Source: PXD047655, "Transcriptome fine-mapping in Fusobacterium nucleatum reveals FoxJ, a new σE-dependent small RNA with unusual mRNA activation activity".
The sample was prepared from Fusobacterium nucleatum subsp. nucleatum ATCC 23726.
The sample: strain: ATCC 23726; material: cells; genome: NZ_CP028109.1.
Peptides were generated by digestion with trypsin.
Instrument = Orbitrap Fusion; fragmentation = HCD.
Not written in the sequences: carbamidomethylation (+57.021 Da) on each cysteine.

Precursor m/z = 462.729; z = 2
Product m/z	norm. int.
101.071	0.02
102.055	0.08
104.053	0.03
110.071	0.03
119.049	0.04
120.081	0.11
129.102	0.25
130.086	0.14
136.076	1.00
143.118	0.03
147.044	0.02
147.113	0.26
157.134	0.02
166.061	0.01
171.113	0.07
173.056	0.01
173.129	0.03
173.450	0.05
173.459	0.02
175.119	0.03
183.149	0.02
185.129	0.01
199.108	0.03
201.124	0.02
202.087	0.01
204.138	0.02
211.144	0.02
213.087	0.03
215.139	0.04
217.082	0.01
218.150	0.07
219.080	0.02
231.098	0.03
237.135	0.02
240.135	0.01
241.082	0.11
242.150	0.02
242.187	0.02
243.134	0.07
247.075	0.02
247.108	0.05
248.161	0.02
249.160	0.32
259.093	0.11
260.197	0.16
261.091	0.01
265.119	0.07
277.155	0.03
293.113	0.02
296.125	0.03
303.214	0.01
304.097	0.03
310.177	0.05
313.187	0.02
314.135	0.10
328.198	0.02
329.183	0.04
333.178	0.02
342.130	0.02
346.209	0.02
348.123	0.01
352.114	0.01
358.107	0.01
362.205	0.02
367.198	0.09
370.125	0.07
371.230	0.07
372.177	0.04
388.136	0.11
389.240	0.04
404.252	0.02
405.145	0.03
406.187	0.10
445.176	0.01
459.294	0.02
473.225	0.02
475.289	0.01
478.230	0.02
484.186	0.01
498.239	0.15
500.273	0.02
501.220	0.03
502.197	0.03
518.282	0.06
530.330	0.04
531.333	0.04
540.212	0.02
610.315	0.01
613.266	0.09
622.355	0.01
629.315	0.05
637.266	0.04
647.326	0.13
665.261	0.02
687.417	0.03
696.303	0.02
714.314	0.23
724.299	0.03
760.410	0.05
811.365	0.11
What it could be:
* IPTDMGYK, probability 0.99
Matched intensity: 47%
Bond coverage: 7 of 7
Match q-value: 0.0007
Protein's organism: Fusobacterium nucleatum
Measured neutral mass: 923.443 Da
Order taken from the database: none
What each peak is: 147.113 (y1); 310.177 (y2); 367.198 (y3); 498.239 (y4); 613.266 (y5); 714.314 (y6); 811.365 (y7); 406.187 (y7++); 211.144 (b2); 129.102 (y1-H2O); 130.086 (y1-NH3); 696.303 (y6-H2O); 183.149 (a2); 296.125 (internal PTD-H2O); 304.097 (internal DMG); 314.135 (internal PTD); 348.123 (internal TDM); 405.145 (internal TDMG); 445.176 (internal PTDM); 502.197 (internal PTDMG); 665.261 (internal PTDMGY); 104.053 (immonium M); 136.076 (immonium Y)